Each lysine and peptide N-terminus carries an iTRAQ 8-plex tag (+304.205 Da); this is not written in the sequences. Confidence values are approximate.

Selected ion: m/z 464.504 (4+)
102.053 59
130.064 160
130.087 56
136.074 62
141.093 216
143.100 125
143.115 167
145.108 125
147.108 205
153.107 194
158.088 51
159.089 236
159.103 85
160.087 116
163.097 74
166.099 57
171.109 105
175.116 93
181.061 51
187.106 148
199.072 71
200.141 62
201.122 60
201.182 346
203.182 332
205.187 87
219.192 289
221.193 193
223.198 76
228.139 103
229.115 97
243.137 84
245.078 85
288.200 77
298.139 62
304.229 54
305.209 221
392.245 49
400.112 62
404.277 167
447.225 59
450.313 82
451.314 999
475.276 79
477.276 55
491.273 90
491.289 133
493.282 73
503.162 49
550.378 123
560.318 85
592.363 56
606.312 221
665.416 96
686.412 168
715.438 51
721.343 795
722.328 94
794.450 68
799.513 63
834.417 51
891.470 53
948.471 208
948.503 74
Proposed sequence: WDDIGGLEDVK
How sure: 0.99
Modified residues: only the fixed ones
Elemental formula: C69[13C]14H131N19[15N]2O26
Theoretical neutral mass: 1853.9985 Da
Matched intensity: 37%
Bonds covered: 9 of 10
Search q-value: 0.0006
Explained peaks: 451.31: y1, 550.38: y2, 665.42: y3, 794.45: y4, 491.29: b1, 606.31: b2, 721.34: b3, 834.42: b4, 948.47: b6, 102.05: imm(E), 159.09: imm(W), 305.21: intact tag

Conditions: The sample under study is from Thermococcus eurythermalis. Sample conditions: strain: A501; material: cells; medium: Thermococcales rich medium; genome: CP008887-CP008888. Digestion: trypsin. Instrument = TripleTOF 5600.